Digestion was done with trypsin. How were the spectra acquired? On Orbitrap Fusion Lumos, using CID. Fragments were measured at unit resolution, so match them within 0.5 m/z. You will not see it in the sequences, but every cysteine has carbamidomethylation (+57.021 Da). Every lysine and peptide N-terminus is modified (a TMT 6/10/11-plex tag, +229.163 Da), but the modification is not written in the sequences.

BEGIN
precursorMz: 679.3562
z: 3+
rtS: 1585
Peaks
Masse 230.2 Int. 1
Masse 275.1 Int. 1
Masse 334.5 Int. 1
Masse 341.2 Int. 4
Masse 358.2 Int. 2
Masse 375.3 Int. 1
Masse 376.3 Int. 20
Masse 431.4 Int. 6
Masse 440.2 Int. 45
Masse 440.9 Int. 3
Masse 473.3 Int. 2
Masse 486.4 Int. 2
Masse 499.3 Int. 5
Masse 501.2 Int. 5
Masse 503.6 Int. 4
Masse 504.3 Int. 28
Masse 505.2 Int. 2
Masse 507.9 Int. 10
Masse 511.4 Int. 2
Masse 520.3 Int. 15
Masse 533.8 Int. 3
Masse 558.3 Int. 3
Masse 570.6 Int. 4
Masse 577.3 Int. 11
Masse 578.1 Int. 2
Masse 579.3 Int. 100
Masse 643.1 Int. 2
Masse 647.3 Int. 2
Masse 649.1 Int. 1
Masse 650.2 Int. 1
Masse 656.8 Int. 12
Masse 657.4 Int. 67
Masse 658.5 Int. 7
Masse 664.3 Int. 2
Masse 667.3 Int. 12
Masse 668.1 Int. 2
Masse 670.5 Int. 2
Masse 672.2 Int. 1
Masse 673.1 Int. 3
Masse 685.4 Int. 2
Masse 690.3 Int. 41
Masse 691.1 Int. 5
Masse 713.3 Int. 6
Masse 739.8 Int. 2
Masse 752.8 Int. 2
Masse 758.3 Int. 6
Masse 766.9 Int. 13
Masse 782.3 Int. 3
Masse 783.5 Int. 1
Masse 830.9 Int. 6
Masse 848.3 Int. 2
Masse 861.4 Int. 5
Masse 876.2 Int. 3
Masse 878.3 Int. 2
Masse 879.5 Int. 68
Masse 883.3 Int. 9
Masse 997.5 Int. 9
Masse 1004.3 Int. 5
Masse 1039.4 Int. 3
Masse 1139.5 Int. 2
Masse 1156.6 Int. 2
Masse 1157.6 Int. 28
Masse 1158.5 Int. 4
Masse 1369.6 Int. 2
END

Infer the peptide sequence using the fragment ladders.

Precursor at m/z 679.3562 and 3+, hence neutral mass 2035.047 Da.

y series, reading in from the C-terminus, initial value water plus a proton (19.018):
y1 376.3: +357.3 = K(+229.16)
y2 504.3: +128.0 = Q
y3 667.3: +163.0 = Y
y4 782.3: +115.0 = D
y5 879.5: +97.2 = P
y6 1039.4: +159.9 = C(+57.02)
Remainder from the last y ion to MH+: 996.7 = a gap, not read here

b series from the N-terminal end, starting value H+ (1.007):
b? 558.3: +557.3 = a gap, not read here
b? 657.4: +99.1 = V
b? 883.3: +225.9 = perhaps E + P, or L/I + L/I (order unknown)
b? 997.5: +114.2 = N
b? 1157.6: +160.1 = C(+57.02)
b? 1369.6: +212.0 = perhaps D + P, or L/I + V (order unknown)
Gap between the last b ion and the whole peptide (MH+, less water): 648.4 = a gap, not read here

What the steps support is (557.3 Da)V(225.9 Da)NCPDYQK; they leave the rest open.

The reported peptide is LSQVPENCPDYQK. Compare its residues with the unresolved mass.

557.3 Da is (+229.16)-LSQ, whose residues add up to 557.338.
225.9 Da is PE, whose residues add up to 226.095.
The whole peptide comes to 2035.045 Da, against 2035.047 measured.

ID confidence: very strong, 99%
Annotation: y1+ 376.3 | y2+ 504.3 | y3+ 667.3 | y4+ 782.3 | y5+ 879.5 | y5++ 440.2 | y6+ 1039.4 | y6++ 520.3 | y7++ 577.3 | y9++ 690.3 | y10++ 739.8 | b3+ 558.3 | b4+ 657.4 | b6+ 883.3 | b7+ 997.5 | b7++ 499.3 | b8+ 1157.6 | b8++ 579.3 | b10+ 1369.6 | b10++ 685.4 | b11++ 766.9 | b12++ 830.9 | y1-H2O+ 358.2 | y5-H2O+ 861.4 | y6-H2O++ 511.4 | y2+ iso1 505.2 | b4+ iso1 658.5 | b8+ iso1 1158.5